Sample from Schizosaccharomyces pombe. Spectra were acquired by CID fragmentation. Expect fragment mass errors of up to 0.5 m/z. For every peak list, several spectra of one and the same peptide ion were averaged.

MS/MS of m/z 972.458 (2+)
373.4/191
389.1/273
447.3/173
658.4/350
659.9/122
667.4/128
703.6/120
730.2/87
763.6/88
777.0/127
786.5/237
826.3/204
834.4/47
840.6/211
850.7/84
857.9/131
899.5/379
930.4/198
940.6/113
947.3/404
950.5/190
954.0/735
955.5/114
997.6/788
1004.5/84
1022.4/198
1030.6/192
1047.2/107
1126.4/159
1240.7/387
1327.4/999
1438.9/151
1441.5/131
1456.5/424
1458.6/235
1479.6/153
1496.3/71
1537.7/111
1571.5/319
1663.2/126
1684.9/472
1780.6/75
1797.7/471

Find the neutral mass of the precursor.
1942.901 Da; that is (m/z − 1.00728) times 2.

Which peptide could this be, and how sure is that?
#1 DC(+57.02)IVESNESM(+15.99)NYLLLK | near certain

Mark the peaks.
373.4 y3 | 763.6 y6 | 997.6 y8 | 1126.4 y9 | 1240.7 y10 | 1327.4 y11 | 1456.5 y12 | 389.1 b3 | 947.3 b8 | 1458.6 b12 | 1571.5 b13 | 1684.9 b14 | 1797.7 b15 | 1537.7 y13-H2O | 930.4 b8-NH3 | 1441.5 b12-NH3 | 1780.6 b15-NH3

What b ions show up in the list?
b3, b8, b12, b13, b14 and b15.

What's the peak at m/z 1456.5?
The peak at m/z 1456.5 comes from y12, that is, the last 12 residues (ESNESMNYLLLK), charge 1+.

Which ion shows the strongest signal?
The signal at m/z 1327.4 is annotated y11: the last 11 residues (SNESMNYLLLK), charge 1+.

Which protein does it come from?
E3 ubiquitin-protein ligase listerin (rkr1, O74349), residues 1187 to 1202.